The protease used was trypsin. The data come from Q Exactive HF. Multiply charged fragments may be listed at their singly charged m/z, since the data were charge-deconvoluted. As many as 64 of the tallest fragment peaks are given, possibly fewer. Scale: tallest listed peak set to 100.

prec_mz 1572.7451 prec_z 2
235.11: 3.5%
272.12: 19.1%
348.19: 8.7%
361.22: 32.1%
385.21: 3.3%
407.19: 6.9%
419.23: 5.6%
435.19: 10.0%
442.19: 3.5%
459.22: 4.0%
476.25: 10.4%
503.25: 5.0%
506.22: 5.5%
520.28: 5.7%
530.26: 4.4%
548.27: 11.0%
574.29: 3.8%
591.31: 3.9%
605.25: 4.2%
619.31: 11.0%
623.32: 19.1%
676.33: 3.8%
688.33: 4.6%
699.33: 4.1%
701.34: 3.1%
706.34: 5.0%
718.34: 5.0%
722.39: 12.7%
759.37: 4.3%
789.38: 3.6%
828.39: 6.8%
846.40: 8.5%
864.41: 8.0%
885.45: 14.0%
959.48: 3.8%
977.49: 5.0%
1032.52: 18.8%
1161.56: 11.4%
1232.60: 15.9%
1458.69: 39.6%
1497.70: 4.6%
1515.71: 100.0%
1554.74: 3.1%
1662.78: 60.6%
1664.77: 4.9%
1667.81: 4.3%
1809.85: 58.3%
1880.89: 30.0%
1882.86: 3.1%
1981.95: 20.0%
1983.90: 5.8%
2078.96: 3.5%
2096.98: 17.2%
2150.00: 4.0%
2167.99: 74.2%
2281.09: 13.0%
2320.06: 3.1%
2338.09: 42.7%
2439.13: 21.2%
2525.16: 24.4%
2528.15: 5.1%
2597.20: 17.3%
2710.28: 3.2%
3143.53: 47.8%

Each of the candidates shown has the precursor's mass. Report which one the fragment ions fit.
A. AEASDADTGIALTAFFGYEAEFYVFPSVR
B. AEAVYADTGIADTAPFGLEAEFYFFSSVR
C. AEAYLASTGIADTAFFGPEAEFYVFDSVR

Choose C, AEAYLASTGIADTAFFGPEAEFYVFDSVR.

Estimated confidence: 0.99
Labelled peaks: 1515.71: y13, 2167.99: y19, 1662.78: y14, 1809.85: y15, 2338.09: y21, 1458.69: y12, 361.22: y3, 1880.89: y16, 2439.13: y22, 1981.95: y17, 272.12: b3, 623.32: y5, 1032.52: y8, 2096.98: y18, 1232.60: y10, 885.45: y7, 2281.09: y20, 722.39: y6, 1161.56: y9, 548.27: b5, 619.31: b6, 476.25: y4, 435.19: b4, 348.19: internal AYL, 846.40: b9-H2O, 864.41: b9, 407.19: a4, 520.28: a5, 419.23: internal AYLA, 706.34: b7, 977.49: b10, 688.33: b7-H2O, 1497.70: y13-H2O, 530.26: b5-H2O, 2150.00: y19-H2O, 459.22: y4-NH3, 591.31: a6, 959.48: b10-H2O, 789.38: b8-H2O, 2078.96: y18-H2O, 235.11: internal AY